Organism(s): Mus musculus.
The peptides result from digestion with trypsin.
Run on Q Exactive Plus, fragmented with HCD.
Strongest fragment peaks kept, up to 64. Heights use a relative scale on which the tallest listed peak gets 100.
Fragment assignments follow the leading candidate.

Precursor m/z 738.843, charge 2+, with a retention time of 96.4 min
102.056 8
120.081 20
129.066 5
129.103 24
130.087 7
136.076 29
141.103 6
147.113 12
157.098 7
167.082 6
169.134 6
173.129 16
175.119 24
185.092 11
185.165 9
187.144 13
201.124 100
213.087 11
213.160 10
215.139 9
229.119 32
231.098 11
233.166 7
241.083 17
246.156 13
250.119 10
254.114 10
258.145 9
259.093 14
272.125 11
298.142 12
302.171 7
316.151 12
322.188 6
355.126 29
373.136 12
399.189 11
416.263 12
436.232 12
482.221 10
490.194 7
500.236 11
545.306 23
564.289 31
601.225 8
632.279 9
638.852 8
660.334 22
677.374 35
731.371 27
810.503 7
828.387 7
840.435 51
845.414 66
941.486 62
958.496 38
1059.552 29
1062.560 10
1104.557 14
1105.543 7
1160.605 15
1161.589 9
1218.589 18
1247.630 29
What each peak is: 102.056 is a(1); 120.081 is imm F; 136.076 is imm Y; 175.119 is y(1); 231.098 is a(2); 241.083 is b(2)-H2O; 259.093 is b(2); 322.188 is y(2); 355.126 is b(3)-H2O; 373.136 is b(3); 436.232 is y(3); 564.289 is y(4); 677.374 is y(5); 840.435 is y(6); 941.486 is y(7); 1104.557 is y(8); 1218.589 is y(9)
Leading candidate: EENYTYIQNFR
Certainty: 99%
Modifications: none
Monoisotopic mass: 1475.6681 Da
Explained intensity: 35%
Cleavages seen: 9 of 10
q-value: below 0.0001
Source protein: Type II inositol 1,4,5-trisphosphate 5-phosphatase (Inpp5b, Q8K337)
Position in protein: 336-346
Species: Mus musculus
Order not shown by the fragments: none